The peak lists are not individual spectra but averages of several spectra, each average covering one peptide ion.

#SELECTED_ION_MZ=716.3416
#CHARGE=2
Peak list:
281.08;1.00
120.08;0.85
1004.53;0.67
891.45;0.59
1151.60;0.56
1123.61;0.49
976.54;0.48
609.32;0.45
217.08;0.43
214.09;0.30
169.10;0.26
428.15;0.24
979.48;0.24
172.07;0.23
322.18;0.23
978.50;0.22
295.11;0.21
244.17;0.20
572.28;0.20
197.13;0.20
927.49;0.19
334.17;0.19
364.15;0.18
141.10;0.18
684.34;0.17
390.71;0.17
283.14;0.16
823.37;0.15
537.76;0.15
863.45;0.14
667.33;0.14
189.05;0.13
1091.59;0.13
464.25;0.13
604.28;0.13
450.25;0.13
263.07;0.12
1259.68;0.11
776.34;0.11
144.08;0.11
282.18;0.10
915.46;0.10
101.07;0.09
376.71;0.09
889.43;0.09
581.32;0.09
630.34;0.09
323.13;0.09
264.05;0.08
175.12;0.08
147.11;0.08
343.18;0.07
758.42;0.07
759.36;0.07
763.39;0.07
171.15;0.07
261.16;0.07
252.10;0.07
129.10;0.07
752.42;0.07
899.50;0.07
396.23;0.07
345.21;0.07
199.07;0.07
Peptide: E[Glu->pyro-Glu]IPMRPGQLFM[Oxidation]D (99%)
Matched intensity: 65% | Cleavages seen: 7 of 11
Annotation: 281.08 -> y2, 120.08 -> Imm-F, 1004.53 -> b9, 891.45 -> b8, 1151.60 -> b10, 1123.61 -> a10, 976.54 -> a9, 609.32 -> b5, 217.08 -> y2-CH4SO, 428.15 -> y3, 322.18 -> b3, 295.11 -> int FM[Oxidation], 572.28 -> y10-CH4SO^2+, 197.13 -> a2, 364.15 -> y3-CH4SO, 684.34 -> prec-CH4SO^2+, 283.14 -> int PGQ, 823.37 -> y7, 863.45 -> a8, 667.33 -> int PMRPGQ, 604.28 -> y10^2+, 263.07 -> y2-H2O, 915.46 -> y8-CH4SO, 101.07 -> Imm-Q, 581.32 -> a5, 759.36 -> y7-CH4SO, 763.39 -> b7, 261.16 -> int LF, 396.23 -> int PGQL

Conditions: Sample source (organism): Escherichia coli. Fragmentation = HCD.